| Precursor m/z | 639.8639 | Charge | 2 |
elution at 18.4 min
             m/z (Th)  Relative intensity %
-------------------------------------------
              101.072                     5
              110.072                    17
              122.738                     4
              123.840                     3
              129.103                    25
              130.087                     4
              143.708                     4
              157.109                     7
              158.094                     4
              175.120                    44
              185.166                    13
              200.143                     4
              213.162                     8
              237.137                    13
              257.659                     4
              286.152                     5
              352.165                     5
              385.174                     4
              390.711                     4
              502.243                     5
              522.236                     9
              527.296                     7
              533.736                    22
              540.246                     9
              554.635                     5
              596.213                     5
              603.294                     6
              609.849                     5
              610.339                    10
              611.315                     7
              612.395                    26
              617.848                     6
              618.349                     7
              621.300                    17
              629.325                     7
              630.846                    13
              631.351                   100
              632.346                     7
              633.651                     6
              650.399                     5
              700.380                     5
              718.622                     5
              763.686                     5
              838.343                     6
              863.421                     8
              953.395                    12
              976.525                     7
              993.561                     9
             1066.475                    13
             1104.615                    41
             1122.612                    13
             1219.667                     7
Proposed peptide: RETLEAYIKR (99%)
Calculated mass: 1277.7092 Da | Order not fixed by the main ion series: T3-E5, A6-Y7
Peak identities: y1 (175.120) | y5 (650.399) | y8 (993.561) | y9 (1122.612) | b2 (286.152) | b5 (629.325) | b7 (863.421) | b8 (976.525) | b9 (1104.615) | y1-H2O (157.109) | y1-NH3 (158.094) | b5-H2O (611.315) | parent-H2O²⁺ (630.846) | parent-NH3²⁺ (631.351)

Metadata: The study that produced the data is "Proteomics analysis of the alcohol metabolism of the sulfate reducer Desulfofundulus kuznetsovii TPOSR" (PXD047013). The sample was obtained from Desulfofundulus sp. TPOSR. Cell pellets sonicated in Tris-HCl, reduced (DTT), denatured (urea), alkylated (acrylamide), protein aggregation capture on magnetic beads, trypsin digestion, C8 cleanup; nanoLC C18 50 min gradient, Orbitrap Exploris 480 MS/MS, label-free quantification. The sample: strain: TPOSR (DSM 110707); genome: GCF_011393055.1; material: cells; treatment: lactate (20 mM) as electron donor; time: mid-exponential phase. Proteins were digested with trypsin. Fragment spectra were generated by HCD and measured on Orbitrap Exploris 480.